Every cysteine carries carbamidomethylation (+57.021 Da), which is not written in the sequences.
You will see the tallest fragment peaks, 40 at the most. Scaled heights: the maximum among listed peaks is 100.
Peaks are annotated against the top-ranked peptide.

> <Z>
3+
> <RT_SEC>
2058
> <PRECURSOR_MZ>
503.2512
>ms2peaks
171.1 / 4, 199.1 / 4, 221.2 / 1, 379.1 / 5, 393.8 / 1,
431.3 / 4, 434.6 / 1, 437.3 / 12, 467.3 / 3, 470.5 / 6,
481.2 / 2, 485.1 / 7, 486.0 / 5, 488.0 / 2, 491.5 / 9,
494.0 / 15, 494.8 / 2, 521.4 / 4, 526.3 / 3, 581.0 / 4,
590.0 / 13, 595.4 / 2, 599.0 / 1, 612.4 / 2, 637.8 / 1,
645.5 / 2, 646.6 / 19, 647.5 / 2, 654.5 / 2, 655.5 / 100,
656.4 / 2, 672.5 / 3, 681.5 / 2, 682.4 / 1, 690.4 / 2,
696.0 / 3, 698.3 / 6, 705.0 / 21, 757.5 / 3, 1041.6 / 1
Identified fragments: 171.1 is a2 | 199.1 is b2 | 437.3 is y11+++ | 467.3 is b4 | 491.5 is b9++ | 521.4 is y9++ | 526.3 is y4 | 581.0 is y10-H2O++ | 590.0 is y10++ | 646.6 is y11-H2O++ | 655.5 is y11++ | 672.5 is b12-H2O++ | 681.5 is b12++ | 696.0 is y12-H2O++ | 698.3 is y6 | 705.0 is y12++ | 1041.6 is y9
Leading candidate: VVMHTNKGDMTFK
Estimated confidence: very strong, 99%
Modified residues: none
Formula: C65H106N18O19S2
Theoretical neutral mass: 1506.7323 Da
Bonds covered: 7 of 12
Residues whose order the peaks leave open: T5-K7, G8-D9, M10-F12

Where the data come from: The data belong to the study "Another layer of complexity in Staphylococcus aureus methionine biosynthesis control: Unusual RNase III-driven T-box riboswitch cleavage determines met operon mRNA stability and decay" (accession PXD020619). In terms of species, the sample is from Staphylococcus aureus subsp. aureus str. Newman. Protease for the digest: trypsin. Fragmented by CID. Fragment masses are of low resolution, good to about 0.5 m/z.